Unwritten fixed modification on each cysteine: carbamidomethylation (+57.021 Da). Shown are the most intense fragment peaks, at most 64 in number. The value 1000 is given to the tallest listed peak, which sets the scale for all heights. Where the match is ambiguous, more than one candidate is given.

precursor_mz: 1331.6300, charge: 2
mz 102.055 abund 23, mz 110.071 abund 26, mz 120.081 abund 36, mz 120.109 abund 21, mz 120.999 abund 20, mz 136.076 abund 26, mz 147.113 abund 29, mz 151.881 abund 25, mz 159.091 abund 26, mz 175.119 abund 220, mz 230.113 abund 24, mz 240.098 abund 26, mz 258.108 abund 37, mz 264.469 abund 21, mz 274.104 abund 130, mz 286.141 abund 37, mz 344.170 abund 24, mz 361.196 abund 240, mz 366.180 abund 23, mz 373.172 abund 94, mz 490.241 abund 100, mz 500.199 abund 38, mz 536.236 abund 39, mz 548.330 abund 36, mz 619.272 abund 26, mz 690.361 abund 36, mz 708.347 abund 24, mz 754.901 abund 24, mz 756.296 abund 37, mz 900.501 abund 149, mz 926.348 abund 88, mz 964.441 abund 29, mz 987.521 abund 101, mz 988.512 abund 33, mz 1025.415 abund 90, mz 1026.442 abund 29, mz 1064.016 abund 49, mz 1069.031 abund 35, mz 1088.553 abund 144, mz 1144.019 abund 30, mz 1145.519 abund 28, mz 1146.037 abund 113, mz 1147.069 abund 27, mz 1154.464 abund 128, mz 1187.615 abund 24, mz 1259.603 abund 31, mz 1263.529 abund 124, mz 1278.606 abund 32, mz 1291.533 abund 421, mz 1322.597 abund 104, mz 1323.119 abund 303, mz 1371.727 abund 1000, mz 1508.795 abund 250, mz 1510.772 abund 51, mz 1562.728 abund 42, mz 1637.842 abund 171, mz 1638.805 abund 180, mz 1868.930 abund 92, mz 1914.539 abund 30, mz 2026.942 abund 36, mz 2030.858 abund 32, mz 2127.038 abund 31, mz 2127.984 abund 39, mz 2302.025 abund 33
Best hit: SGEVYTCQ[Deamidated]VEHPSVTSPLTVEWR
Reliability: high, 99%
Molecular formula: C116H176N30O40S
Calculated monoisotopic mass: 2661.2381 Da
Error: +2.8 ppm
Bonds covered: 15 of 22
Identified fragments: 102.055 imm(E), 110.071 imm(H), 136.076 imm(Y), 159.091 imm(W), 175.119 y1, 274.104 b3, 286.141 internal GEV, 344.170 y2-NH3, 361.196 y2, 366.180 internal VEH, 373.172 b4, 490.241 y3, 536.236 b5, 619.272 b6-H2O, 690.361 y5, 754.901 y13(2+), 900.501 y7, 926.348 b8, 987.521 y8, 1025.415 b9, 1064.016 y18(2+), 1088.553 y9, 1154.464 b10, 1259.603 y21(2+), 1263.529 a11, 1291.533 b11, 1322.597 precursor-H2O(2+), 1323.119 precursor-NH3(2+), 1371.727 y12, 1508.795 y13, 1637.842 y14, 2127.038 y18, 2302.025 b21

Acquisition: The sample derives from Homo sapiens. The enzyme used for digestion was trypsin. Fragment ions were generated by HCD.